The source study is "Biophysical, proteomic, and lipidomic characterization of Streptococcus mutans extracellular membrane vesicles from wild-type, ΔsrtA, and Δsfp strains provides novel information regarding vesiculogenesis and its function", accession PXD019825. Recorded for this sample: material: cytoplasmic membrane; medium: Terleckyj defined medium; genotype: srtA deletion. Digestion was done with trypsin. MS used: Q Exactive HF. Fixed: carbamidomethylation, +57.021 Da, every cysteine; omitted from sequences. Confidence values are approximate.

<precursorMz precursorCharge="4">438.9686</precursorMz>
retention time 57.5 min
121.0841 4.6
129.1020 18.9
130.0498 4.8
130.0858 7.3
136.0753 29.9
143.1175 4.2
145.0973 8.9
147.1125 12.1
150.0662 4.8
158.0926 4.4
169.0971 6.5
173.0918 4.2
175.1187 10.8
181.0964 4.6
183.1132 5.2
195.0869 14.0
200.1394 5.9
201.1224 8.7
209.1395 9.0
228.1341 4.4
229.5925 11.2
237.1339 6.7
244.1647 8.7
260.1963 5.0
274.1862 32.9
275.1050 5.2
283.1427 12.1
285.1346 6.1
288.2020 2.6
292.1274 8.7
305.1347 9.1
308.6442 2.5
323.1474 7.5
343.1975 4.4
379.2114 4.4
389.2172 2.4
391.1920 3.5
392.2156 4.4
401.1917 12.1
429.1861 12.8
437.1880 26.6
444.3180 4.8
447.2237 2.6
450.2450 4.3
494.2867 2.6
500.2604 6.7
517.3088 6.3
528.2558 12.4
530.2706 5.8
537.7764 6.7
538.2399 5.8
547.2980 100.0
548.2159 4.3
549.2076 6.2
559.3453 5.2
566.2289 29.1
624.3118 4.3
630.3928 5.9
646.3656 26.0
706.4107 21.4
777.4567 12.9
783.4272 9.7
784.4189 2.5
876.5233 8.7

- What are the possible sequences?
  {"HGQNELGSFHVPAFGR": 0.99}

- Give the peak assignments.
  - y1-17, 158.09
- int PA, 169.10
- y1, 175.12
- b2, 195.09
- int HV-28, 209.14
- int HV, 237.13
- b5-17^2+, 275.11
- int FH, 285.13
- int GSF, 292.13
- b3-18, 305.13
- b3, 323.15
- y3, 379.21
- y7^2+, 392.22
- int GSFH, 429.19
- b4, 437.19
- y4, 450.25
- y9-18^2+, 500.26
- y5-17, 530.27
- y10^2+, 537.78
- y5, 547.30
- b5-18, 548.22
- b5-17, 549.21
- b5, 566.23
- y6, 646.37
- y7, 783.43

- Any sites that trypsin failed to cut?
  No missed sites.

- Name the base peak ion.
  The peak at m/z 547.2980 is assigned to y5, which represents the last 5 residues (PAFGR), charge 1+.